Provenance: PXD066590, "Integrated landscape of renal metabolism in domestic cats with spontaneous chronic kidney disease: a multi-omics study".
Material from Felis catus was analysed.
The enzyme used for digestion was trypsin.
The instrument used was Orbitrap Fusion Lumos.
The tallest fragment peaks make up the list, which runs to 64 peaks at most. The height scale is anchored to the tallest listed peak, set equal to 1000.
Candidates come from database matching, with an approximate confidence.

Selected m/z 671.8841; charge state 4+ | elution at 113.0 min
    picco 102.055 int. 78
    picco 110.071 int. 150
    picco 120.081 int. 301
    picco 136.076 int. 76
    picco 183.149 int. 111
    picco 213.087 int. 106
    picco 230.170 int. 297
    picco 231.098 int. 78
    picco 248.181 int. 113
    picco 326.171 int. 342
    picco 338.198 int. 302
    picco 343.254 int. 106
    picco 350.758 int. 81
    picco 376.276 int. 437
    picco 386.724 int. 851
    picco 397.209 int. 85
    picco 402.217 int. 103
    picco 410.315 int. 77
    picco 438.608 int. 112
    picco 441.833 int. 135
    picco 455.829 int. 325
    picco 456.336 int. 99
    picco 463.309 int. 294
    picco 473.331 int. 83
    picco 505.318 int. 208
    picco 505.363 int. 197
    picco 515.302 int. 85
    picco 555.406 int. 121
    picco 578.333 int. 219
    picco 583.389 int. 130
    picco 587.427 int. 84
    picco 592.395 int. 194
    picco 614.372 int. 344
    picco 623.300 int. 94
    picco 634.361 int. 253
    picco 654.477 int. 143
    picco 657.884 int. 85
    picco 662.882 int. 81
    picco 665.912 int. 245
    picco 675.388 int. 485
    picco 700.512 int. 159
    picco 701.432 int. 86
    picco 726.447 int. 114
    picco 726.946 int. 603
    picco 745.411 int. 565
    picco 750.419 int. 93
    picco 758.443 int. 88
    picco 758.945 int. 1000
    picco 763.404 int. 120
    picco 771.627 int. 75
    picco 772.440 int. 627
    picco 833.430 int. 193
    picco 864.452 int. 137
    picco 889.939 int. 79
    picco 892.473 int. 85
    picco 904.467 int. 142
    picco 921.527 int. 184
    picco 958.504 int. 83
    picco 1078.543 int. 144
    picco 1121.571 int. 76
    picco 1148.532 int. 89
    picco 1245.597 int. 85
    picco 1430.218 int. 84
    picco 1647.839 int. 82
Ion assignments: 376.28 is y1, 463.31 is y2, 578.33 is y3, 675.39 is y4, 338.20 is y4++, 772.44 is y5, 386.72 is y5++, 958.50 is y7, 587.43 is b1, 700.51 is b2, 350.76 is b2++, 455.83 is b4++, 505.36 is b5++, 592.40 is b7++, 665.91 is b8++, 701.43 is b9++, 758.95 is b10++, 921.53 is b13++, 583.39 is b7-H2O++, 213.09 is int. DP, 326.17 is int. DPL, 397.21 is int. ADPL, 230.17 is cleaved tag
Assignment: [TMT6plex]-K[TMT6plex]IPIVSSM[Oxidation]ADPLDAPPDSK[TMT6plex]
Match probability: 99%
Close rivals: none in contention
Modified residues: a TMT 6/10/11-plex tag on the N-terminus, a TMT 6/10/11-plex tag on K1, oxidation on M8 and a TMT 6/10/11-plex tag on K19
Chemical formula: C111[13C]12H205N24[15N]3O36S
Theoretical neutral mass: 2683.5075 Da
Precursor error: -0.1 ppm
Backbone bonds with an ion: 15 of 18
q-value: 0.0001
Source protein: PDZ domain-containing protein (PDZK1, A0ABI7ZKX1)
Protein's organism: Felis catus
Residues whose order the peaks leave open: P3-I4, P11-L12